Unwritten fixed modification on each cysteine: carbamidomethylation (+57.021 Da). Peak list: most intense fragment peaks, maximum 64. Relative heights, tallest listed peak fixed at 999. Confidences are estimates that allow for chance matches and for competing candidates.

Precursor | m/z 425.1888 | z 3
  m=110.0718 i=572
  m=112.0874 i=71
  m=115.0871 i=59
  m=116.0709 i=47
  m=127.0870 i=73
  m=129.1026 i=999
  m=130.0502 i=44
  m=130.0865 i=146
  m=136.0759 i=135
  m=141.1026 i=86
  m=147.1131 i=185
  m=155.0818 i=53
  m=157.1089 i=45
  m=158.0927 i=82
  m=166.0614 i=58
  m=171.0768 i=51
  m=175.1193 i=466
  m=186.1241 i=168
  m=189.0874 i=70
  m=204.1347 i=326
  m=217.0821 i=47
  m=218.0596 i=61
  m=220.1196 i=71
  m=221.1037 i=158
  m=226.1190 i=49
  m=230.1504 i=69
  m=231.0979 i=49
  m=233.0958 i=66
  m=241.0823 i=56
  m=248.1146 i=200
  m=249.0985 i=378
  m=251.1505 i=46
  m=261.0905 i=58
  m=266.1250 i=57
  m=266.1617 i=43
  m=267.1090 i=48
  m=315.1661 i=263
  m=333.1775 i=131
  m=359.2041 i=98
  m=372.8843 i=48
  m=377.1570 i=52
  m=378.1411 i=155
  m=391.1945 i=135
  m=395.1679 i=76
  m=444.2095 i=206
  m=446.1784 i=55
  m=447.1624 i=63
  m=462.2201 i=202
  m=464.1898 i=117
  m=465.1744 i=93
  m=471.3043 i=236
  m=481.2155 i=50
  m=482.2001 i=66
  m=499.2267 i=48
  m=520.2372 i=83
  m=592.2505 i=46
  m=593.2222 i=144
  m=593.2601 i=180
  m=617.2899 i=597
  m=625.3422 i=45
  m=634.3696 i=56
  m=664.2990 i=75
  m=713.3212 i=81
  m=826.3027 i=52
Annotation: 110.0718 is immonium H; 129.1026 is y1-H2O; 130.0865 is y1-NH3; 147.1131 is y1; 186.1241 is y2-H2O; 189.0874 is internal-ES-CO; 204.1347 is y2; 217.0821 is internal-ES; 233.0958 is internal-ME-CO; 248.1146 is b2-H2O; 249.0985 is b2-NH3; 261.0905 is internal-ME; 266.1250 is b2; 267.1090 is internal-HE; 315.1661 is y3-H2O; 333.1775 is y3; 377.1570 is b3-H2O; 378.1411 is b3-NH3; 395.1679 is b3; 444.2095 is y4-H2O; 462.2201 is y4; 464.1898 is b4-H2O; 465.1744 is b4-NH3; 482.2001 is b4; 592.2505 is b5-H2O; 593.2601 is y5; 664.2990 is y6
Peptide call: QHESQAMEEGK (confidence 99%)
Calculated monoisotopic mass: 1272.5405 Da; Precursor error: +3.2 ppm; Bonds covered: 9 of 10; Protein: Peptidyl-prolyl cis-trans isomerase FKBP5 (Fkbp5, Q64378); Position in protein: 441-451; Neutral mass: 1272.545 Da; Order taken from the database: Q1-H2

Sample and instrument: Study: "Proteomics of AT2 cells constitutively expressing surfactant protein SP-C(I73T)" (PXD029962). Taxonomy: Mus musculus. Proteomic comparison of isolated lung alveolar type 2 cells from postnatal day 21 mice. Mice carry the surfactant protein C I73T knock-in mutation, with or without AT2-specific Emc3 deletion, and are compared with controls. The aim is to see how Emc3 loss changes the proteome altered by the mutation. Sample details: strain: C57BL/6J; material: isolated lung alveolar type 2 cells; genotype: Sftpc I73T knock-in with Emc3 deletion in AT2 cells (I73T/CreERT;Emc3 flox/flox). Digest: trypsin. Mass spectrometer: Q Exactive HF. Fragmentation method: HCD.